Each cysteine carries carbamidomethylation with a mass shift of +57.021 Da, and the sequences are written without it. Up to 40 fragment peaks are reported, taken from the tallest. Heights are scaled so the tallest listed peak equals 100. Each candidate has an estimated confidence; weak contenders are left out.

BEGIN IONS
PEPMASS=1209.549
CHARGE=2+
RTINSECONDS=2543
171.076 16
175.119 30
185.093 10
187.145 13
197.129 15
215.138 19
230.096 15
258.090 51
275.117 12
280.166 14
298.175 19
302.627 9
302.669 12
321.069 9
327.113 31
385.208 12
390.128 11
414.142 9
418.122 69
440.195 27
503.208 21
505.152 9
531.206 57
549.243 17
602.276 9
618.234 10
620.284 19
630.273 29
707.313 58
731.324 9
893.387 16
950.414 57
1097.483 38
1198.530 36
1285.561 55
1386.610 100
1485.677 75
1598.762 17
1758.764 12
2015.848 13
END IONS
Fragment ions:
175.119: y1
549.243: y4
620.284: y5
707.313: y6
893.387: y7
950.414: y8
1097.483: y9
1198.530: y10
1285.561: y11
1386.610: y12
1485.677: y13
1598.762: y14
215.138: b2
602.276: y5-H2O
197.129: b2-H2O
298.175: b3-H2O
385.208: b4-H2O
187.145: a2
185.093: int(SP)
230.096: int(PC-CO)
258.090: int(PC)
321.069: int(CC)
418.122: int(PCC)
505.152: int(SPCC)
531.206: int(PCCI)
630.273: int(PCCIV)
731.324: int(PCCIVT)
Best hit: LTTSPCCIVTSTFGWSANMER
Confidence: very strong
Not ruled out: n/a
Intensity explained: 81% | Cleavages seen: 13 of 20 | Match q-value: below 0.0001 | Species: Echinococcus multilocularis | Neutral mass: 2417.083 Da | Residues the ladder does not order: L1-T2, T3-C7, N18-E20

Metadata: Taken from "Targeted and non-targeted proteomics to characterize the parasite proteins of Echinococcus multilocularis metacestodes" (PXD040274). This sample is of Echinococcus multilocularis origin. Recorded for this sample: material: metacestode vesicle tissue; method: nanoLC C18, Q Exactive, data-dependent label-free. Proteolytic enzyme: trypsin. Fragmentation was carried out by HCD.